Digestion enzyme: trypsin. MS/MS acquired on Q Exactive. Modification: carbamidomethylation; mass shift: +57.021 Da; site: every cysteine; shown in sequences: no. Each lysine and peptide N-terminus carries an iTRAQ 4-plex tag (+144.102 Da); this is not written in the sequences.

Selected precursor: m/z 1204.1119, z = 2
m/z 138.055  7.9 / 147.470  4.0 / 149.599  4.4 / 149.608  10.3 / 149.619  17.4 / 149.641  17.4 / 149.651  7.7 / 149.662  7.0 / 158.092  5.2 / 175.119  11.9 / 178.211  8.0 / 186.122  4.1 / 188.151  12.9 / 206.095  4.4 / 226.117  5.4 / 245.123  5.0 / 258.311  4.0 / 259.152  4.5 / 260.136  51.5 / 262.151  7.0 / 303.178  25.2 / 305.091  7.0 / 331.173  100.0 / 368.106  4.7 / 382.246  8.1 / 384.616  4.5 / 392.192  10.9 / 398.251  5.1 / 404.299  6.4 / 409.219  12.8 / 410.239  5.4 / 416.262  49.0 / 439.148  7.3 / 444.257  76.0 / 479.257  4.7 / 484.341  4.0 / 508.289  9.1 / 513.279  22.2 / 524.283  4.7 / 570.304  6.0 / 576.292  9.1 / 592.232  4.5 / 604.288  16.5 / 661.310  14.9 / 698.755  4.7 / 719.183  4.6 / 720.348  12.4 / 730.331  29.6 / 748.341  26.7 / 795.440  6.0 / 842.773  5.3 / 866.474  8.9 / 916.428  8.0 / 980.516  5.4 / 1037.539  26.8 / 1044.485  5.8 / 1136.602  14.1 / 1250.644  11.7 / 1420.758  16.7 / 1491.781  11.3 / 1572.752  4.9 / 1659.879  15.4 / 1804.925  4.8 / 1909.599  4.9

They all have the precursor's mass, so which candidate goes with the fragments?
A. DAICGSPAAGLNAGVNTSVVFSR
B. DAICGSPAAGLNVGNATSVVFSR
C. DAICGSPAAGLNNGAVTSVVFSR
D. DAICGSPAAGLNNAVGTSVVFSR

It's B: DAICGSPAAGLNVGNATSVVFSR.

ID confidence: 99%
Ions assigned: 175.119 [y1], 262.151 [y2], 409.219 [y3], 508.289 [y4], 795.440 [y7], 866.474 [y8], 980.516 [y9], 1037.539 [y10], 1136.602 [y11], 1250.644 [y12], 1420.758 [y14], 1491.781 [y15], 1659.879 [y17], 260.136 [b1], 331.173 [b2], 444.257 [b3], 604.288 [b4], 661.310 [b5], 748.341 [b6], 916.428 [b8], 1044.485 [b10], 158.092 [y1-17], 245.123 [y2-17], 392.192 [y3-17], 730.331 [b6-18], 303.178 [a2], 416.262 [a3], 576.292 [a4], 720.348 [a6], 305.091 [CGS internal], 410.239 [PAAGL internal], 524.283 [PAAGLN internal]